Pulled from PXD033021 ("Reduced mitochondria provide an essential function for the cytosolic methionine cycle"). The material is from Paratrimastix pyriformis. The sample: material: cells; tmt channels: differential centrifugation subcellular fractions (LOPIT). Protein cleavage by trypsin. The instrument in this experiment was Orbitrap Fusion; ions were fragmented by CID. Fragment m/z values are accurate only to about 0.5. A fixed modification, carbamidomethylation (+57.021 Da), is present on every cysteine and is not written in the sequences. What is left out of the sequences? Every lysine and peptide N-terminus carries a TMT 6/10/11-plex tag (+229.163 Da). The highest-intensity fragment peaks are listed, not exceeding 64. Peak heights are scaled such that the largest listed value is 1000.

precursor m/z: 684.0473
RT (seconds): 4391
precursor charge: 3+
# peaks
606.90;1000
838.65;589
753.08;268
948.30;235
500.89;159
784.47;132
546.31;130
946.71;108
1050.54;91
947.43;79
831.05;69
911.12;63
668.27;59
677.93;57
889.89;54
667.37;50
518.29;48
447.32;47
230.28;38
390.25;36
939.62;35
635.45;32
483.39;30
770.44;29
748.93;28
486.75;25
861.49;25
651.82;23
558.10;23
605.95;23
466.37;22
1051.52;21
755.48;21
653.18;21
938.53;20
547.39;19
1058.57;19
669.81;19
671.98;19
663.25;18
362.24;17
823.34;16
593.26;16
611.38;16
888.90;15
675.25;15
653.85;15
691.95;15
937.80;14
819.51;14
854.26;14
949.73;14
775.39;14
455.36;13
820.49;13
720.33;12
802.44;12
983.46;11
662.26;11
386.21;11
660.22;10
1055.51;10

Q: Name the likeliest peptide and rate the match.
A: CGVPKPDGLGGAPGGPR
ID confidence: 0.99

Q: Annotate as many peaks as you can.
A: 483.39 y5; 668.27 y8; 838.65 y10; 1050.54 y12; 753.08 y14^2; 831.05 y16^2; 390.25 b1; 447.32 b2; 546.31 b3; 500.89 b5^2; 606.90 b7^2; 635.45 b8^2; 748.93 b11^2; 784.47 b12^2; 861.49 b14^2; 938.53 b16^2; 466.37 y5-NH3; 518.29 a3; 547.39 b3+i; 1051.52 y12+i

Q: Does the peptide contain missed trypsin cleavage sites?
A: No.

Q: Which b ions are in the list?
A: b1, b2, b3, b5, b7, b8, b11, b12, b14 and b16.

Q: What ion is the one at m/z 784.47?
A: The ion b12^2 gives the peak at m/z 784.47; it corresponds to the first 12 residues (CGVPKPDGLGGA), charge 2+.